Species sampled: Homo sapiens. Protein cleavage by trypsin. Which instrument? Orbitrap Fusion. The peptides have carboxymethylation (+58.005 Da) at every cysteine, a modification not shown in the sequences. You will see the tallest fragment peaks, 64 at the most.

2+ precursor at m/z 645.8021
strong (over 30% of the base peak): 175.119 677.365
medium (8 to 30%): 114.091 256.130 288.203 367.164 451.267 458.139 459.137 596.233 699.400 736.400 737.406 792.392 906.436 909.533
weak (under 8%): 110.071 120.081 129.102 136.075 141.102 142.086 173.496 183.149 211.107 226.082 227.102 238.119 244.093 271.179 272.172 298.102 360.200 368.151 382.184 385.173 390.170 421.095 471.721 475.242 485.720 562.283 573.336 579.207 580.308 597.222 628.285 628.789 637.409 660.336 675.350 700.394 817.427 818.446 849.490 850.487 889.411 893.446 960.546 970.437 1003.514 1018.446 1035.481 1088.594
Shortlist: {"(+27.99)-INENDPEYIR": "moderate"}
Peak assignments: 114.091 [a1], 136.075 [imm(Y)], 142.086 [b1], 175.119 [y1], 226.082 [internal-NE-H2O], 227.102 [internal-PE], 238.119 [b2-H2O], 244.093 [internal-NE], 256.130 [b2], 271.179 [y2-NH3], 288.203 [y2], 367.164 [b3-H2O], 368.151 [b3-NH3], 385.173 [b3], 390.170 [internal-PEY], 451.267 [y3], 580.308 [y4], 596.233 [b5-H2O], 597.222 [b5-NH3], 660.336 [y5-NH3], 677.365 [y5], 792.392 [y6], 889.411 [y7-NH3], 906.436 [y7], 1018.446 [y8-NH3], 1035.481 [y8]